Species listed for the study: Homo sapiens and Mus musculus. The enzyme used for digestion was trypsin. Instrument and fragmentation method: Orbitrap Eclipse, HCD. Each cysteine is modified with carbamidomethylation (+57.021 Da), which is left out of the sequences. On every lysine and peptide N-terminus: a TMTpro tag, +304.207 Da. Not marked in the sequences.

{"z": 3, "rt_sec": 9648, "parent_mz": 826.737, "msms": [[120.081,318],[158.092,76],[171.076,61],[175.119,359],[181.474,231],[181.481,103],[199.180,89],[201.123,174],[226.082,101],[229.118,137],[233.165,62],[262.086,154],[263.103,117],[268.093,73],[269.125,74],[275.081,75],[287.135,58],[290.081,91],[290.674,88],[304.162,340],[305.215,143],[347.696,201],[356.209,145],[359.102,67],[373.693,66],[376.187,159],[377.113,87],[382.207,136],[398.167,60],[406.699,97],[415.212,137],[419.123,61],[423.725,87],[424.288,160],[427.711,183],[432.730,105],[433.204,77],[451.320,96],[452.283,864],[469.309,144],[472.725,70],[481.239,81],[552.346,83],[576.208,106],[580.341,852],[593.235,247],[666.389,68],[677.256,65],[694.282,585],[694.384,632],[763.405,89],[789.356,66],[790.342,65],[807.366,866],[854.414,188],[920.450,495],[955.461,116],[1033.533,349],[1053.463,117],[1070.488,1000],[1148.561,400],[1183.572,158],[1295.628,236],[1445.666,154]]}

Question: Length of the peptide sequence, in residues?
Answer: Peptide length = 17 residues.

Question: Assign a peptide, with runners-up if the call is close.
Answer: FQNCTDLFDLILTCEER
ID confidence: very strong

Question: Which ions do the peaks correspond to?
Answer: y1+ 175.119 | y2+ 304.162 | y3+ 433.204 | y4+ 593.235 | y5+ 694.282 | y6+ 807.366 | y7+ 920.450 | y8+ 1033.533 | y9+ 1148.561 | y10+ 1295.628 | b1+ 452.283 | b2+ 580.341 | b3+ 694.384 | b4+ 854.414 | b5+ 955.461 | b6+ 1070.488 | b7+ 1183.572 | b9+ 1445.666 | y1-NH3+ 158.092 | y2-NH3+ 287.135 | y4-NH3+ 576.208 | y5-NH3+ 677.256 | y6-H2O+ 789.356 | y6-NH3+ 790.342 | b6-NH3+ 1053.463 | a1+ 424.288 | a2+ 552.346 | a3+ 666.389 | internal DL-CO 201.123 | internal DL 229.118 | internal CT 262.086 | internal FD 263.103 | internal NC 275.081 | internal CE 290.081 | internal CTD-H2O 359.102 | internal DLF 376.187 | internal CTD 377.113 | internal CEE 419.123 | F immonium 120.081 | intact tag 305.215

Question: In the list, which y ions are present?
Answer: y1, y2, y3, y4, y5, y6, y7, y8, y9 and y10.